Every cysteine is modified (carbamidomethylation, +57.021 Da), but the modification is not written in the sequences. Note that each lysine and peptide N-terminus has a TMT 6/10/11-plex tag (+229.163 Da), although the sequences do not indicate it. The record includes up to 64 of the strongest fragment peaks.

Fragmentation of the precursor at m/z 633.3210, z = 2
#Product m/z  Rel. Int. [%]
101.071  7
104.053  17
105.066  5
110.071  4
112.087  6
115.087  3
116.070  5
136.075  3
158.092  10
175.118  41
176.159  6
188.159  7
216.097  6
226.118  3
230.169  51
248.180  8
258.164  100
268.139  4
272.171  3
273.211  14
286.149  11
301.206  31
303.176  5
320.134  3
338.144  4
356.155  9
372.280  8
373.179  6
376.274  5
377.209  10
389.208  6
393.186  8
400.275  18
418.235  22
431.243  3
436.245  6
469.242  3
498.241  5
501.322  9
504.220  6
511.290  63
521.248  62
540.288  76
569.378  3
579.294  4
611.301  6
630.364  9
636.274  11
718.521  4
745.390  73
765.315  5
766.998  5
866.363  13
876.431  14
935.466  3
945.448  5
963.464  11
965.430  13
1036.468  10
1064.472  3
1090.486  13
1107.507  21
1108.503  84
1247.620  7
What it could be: {"AVTEDMSQR": "firm"}
Chemical formula: C48[13C]4H89N14[15N]O19S
Calculated mass: 1264.6284 Da
Precursor mass error: -0.8 ppm
Protein match: Protein kinase domain-containing protein (NEMVEDRAFT_v1g237729, A7REV8)
Organism: Nematostella vectensis
Measured neutral mass: 1264.627 Da
Fragment annotation:
Imm-Q 101.07
Imm-M 104.05
Imm-R-NH3 112.09
y1-NH3 158.09
y1 175.12
cleaved tag 230.17
a1 273.21
y2-NH3 286.15
b1 301.21
y2 303.18
a2 372.28
y3-NH3 373.18
b2 400.28
b3 501.32
y4-NH3 504.22
y4 521.25
b4 630.36
y5 636.27
b5 745.39
y6 765.32
y7 866.36
b6 876.43
a7 935.47
b7-H2O 945.45
b7 963.46
y8 965.43

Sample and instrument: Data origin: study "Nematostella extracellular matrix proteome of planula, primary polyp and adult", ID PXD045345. The sample was obtained from Nematostella vectensis. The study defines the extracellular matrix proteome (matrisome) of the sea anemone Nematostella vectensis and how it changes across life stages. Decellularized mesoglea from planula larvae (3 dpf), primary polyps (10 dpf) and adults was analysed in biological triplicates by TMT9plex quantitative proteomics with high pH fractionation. Sample conditions: material: decellularized mesoglea (extracellular matrix). The protease here was trypsin. Acquired on Q Exactive.